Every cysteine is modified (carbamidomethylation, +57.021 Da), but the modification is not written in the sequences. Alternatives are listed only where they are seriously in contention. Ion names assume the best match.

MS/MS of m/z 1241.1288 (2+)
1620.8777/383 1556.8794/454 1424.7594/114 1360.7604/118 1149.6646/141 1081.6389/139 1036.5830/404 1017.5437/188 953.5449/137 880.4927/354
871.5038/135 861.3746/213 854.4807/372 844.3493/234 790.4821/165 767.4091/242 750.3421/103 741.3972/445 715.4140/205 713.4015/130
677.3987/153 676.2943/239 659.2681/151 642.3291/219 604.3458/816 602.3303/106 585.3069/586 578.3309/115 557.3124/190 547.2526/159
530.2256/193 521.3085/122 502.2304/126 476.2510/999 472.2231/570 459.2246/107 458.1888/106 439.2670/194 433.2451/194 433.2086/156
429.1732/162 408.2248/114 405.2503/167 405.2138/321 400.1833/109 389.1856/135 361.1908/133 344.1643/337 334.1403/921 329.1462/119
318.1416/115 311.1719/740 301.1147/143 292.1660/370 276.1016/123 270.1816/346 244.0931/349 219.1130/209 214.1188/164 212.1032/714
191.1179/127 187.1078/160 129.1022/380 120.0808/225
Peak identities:
476.2510 → y4+
604.3458 → y5+ +K
767.4091 → y6+ +Y
880.4927 → y7+ +L
1036.5830 → y9+ +GV
1149.6646 → y10+ +I
1424.7594 → y12+ +M[Oxidation]Q
1620.8777 → y14+ +PV
219.1130 → b2+ +FA
334.1403 → b3+ +D
433.2086 → b4+ +V
547.2526 → b5+ +N
676.2943 → b6+ +E
861.3746 → b8+ +GQ
459.2246 → y4-NH3+
1360.7604 → y12-CH4SO+
1556.8794 → y14-CH4SO+
530.2256 → b5-NH3+
659.2681 → b6-NH3+
844.3493 → b8-NH3+
191.1179 → a2+
405.2138 → a4+
270.1816 → int(IGV)
301.1147 → int(NEG)
311.1719 → int(PNV)
329.1462 → int(DVN)
344.1643 → int(PVM[Oxidation])
389.1856 → int(M[Oxidation]QI)
400.1833 → int(ADVN)
405.2503 → int(LYK)
429.1732 → int(NEGQ)
433.2451 → int(GVLY)
439.2670 → int(KPNV)
458.1888 → int(DVNE)
472.2231 → int(QPVM[Oxidation])
585.3069 → int(PVM[Oxidation]QI)
642.3291 → int(PVM[Oxidation]QIG)
120.0808 → imm F
Interpretation: FADVNEGQPVM[Oxidation]QIGVLYKPNVF
Probability: 0.99
Modified residues: oxidation on M11
Elemental formula: C114H173N27O33S
Calculated mass: 2480.2410 Da
Precursor error: +0.8 ppm
Matched intensity: 68%
Bonds covered: 13 of 21
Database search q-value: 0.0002
Peptide ends: one end was not made by the enzyme

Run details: Species of origin: Prevotella intermedia ATCC 25611 = DSM 20706. Cleavage enzyme: trypsin. Source instrument: Orbitrap Fusion Lumos.